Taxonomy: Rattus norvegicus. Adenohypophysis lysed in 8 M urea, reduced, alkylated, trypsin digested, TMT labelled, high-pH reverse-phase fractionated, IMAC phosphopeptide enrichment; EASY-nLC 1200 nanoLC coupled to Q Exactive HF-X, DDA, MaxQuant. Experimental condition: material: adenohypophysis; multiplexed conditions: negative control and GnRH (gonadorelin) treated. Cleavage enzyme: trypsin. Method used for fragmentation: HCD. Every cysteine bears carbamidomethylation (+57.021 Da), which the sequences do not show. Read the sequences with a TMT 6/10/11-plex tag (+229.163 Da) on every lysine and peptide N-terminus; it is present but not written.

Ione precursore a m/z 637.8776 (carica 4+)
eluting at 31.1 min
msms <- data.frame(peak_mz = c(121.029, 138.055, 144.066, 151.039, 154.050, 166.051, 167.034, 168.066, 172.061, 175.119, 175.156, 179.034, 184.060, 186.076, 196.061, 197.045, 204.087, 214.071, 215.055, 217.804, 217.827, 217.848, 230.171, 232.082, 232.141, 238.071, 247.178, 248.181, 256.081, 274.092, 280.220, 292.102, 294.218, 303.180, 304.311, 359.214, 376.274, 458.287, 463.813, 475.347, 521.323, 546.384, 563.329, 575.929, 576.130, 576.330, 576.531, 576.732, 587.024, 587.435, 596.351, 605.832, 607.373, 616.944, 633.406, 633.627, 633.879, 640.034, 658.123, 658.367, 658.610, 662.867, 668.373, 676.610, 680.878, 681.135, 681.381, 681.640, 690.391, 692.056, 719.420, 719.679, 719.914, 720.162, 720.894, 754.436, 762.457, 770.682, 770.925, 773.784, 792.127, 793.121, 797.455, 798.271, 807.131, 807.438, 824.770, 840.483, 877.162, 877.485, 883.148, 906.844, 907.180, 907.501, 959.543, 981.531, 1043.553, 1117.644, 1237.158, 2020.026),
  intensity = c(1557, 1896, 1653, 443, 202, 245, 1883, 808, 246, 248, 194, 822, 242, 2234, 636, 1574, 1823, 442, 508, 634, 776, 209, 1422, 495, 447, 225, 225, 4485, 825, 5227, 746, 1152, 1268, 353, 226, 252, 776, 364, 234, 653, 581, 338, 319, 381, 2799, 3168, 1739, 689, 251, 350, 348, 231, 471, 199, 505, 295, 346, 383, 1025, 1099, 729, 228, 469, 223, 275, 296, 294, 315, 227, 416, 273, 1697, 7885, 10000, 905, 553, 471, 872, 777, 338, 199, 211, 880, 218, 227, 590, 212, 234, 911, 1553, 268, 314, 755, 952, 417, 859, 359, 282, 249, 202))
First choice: KPLEDEKCVESAVK (probable)
Modifications: only the fixed ones
Calculated monoisotopic mass: 2547.4754 Da
Intensity explained: 11%
Protein match: Glutathione S-transferase alpha-3 (Gsta3, P04904)
Location: 205-218
Measured neutral mass: 2547.481 Da
Assignments:
230.171	tag ion
294.218	b1++
981.531	y13++
376.274	y1
475.347	y2
521.323	b5++
754.436	y9++
633.406	y4
762.457	y5
668.373	b11+++
692.056	b12+++
587.435	b1
596.351	b9+++
633.879	precursor-NH3++++ 13C
546.384	y3
563.329	b8+++
633.627	precursor-NH3++++
463.813	b4++